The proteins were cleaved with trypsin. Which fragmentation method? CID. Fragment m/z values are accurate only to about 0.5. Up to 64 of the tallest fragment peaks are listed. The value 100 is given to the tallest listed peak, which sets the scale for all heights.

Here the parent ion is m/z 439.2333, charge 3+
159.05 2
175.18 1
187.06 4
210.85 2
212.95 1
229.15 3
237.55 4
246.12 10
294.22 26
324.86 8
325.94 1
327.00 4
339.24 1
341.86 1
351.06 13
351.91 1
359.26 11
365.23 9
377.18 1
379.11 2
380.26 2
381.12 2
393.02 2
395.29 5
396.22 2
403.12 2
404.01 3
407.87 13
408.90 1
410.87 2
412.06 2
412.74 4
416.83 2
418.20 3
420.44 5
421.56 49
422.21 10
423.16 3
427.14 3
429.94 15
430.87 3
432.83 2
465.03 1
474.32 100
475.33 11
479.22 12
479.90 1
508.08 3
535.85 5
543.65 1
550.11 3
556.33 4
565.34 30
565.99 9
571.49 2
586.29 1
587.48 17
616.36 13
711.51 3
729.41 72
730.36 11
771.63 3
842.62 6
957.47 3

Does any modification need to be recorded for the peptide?
No, none to report.

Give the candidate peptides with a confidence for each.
{"DADKGEIIDIAR": "99%"}

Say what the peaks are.
mz,ion
246.12,y2 +AR
359.26,y3 +I
474.32,y4 +D
587.48,y5 +I
294.22,y5²⁺
351.06,y6²⁺ +I
508.08,y9²⁺ +KGE
565.34,y10²⁺ +D
187.06,b2 +DA
616.36,b6
729.41,b7 +I
365.23,b7²⁺
842.62,b8 +I
421.56,b8²⁺
957.47,b9 +D
479.22,b9²⁺
535.85,b10²⁺ +I
229.15,y2-NH3
556.33,y10-H2O²⁺
412.74,b8-H2O²⁺
475.33,y4 iso1
730.36,b7 iso1